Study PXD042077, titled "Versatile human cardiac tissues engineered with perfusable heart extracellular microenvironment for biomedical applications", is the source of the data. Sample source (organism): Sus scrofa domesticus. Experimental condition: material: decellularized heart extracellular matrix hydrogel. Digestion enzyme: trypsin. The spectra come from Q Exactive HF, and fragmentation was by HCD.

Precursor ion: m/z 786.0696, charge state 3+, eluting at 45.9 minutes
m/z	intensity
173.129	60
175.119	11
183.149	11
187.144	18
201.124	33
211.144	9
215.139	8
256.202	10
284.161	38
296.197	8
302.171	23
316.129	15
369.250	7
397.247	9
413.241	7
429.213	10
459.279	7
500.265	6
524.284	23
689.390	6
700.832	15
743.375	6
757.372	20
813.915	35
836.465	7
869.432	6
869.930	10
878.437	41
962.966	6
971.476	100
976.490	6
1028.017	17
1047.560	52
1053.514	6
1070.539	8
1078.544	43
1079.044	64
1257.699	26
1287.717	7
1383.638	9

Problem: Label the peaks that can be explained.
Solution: y1 = 175.119, y3 = 459.279, y8 = 1070.539, y11 2+ = 700.832, y12 2+ = 757.372, y13 2+ = 813.915, y14 2+ = 878.437, y15 2+ = 971.476, y16 2+ = 1028.017, y17 2+ = 1078.544, b2 = 201.124, b3 = 302.171, y6-NH3 = 743.375, y8-NH3 = 1053.514, y11-NH3 = 1383.638, y14-H2O 2+ = 869.432, y14-NH3 2+ = 869.930, y15-NH3 2+ = 962.966, b3-H2O = 284.161, b4-H2O = 397.247, a2 = 173.129, internal TI-CO = 187.144, internal TI = 215.139, internal WE = 316.129, internal IWE = 429.213, y17 2+ iso1 = 1079.044

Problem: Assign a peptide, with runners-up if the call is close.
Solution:
1) TVTIWELINSEYFTAEQRR	high, 99%
Apparently also in the isolation window: ISLPLPNFSSLNLR, 2+, precursor 785.95. Ions: y6 = 689.390, y7 = 836.465, y9 = 1047.560, y11 = 1257.699